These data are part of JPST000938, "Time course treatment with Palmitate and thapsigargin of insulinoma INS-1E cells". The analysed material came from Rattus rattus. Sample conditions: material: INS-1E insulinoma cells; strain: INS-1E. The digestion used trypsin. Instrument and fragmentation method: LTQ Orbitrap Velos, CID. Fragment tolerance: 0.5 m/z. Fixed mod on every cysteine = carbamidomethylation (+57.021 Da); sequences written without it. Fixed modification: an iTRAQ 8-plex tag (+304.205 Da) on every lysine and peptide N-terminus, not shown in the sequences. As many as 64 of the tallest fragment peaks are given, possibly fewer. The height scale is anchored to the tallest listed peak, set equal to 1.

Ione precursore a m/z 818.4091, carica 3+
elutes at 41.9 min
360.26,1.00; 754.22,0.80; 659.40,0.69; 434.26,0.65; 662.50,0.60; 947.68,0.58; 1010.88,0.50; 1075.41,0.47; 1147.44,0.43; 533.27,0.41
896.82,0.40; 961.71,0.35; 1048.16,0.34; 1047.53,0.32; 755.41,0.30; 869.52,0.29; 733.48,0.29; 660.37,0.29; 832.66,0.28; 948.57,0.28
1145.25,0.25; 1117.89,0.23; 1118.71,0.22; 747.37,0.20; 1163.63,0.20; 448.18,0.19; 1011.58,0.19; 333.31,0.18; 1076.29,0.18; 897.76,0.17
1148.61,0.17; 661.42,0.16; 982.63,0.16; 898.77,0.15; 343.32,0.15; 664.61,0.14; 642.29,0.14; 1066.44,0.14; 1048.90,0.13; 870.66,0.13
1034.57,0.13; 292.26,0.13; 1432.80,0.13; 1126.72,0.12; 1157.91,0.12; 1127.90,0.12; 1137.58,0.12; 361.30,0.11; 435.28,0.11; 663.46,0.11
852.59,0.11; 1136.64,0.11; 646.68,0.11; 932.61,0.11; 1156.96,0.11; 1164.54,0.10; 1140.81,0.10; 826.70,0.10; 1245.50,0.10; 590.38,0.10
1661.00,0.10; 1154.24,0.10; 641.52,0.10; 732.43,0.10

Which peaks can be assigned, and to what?
ion	m/z
y(3) +ANR	360.26
y(6) +PSD	659.40
y(13)++	754.22
y(16)++ +AVD	896.82
y(18)++ +VE	1010.88
b(1) +E	434.26
b(2) +V	533.27
b(3) +E	662.50
b(4) +A	733.48
b(5) +V	832.66
b(6) +D	947.68
b(7) +S	1034.57
b(8) +E	1163.63
b(16)++	1047.53
y(3)-NH3	343.32
y(6)-NH3	642.29
y(8)-NH3	869.52
y(3) isotope	361.30
b(1) isotope	435.28
y(6) isotope	660.37
b(3) isotope	663.46
y(8)-NH3 isotope	870.66
b(6) isotope	948.57
b(8) isotope	1164.54

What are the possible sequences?
EVEAVDSEYQLARPSDANR - near certain